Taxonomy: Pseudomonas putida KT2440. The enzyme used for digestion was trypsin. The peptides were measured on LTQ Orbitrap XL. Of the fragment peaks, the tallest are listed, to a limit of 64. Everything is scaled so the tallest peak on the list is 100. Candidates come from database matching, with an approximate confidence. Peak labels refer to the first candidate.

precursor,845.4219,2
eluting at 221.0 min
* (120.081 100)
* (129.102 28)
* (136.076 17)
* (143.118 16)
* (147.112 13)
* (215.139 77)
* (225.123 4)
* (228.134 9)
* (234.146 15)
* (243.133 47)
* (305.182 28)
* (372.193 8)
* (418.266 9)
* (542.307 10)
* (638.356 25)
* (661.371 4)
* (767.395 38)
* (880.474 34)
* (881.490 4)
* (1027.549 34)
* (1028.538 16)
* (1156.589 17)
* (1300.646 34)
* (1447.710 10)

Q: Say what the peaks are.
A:
147.11  y1
234.15  y2
305.18  y3
418.27  y4
638.36  y6
767.40  y7
880.47  y8
1027.55  y9
1156.59  y10
1300.65  y12
1447.71  y13
243.13  b2
129.10  y1-H2O
225.12  b2-H2O
372.19  b3-H2O
215.14  a2
120.08  Imm-F
136.08  Imm-Y

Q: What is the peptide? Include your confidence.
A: ELFGSEFIEGYIASK
Chance of being right: 0.99

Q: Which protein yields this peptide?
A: Glutamine synthetase (PP_4399, Q88EQ4), residues 376 to 390.

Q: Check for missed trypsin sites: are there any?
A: None present.

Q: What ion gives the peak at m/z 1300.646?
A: Assignment for m/z 1300.646: y12, i.e. the last 12 residues (GSEFIEGYIASK), charge 1+.

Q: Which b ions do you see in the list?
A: b2.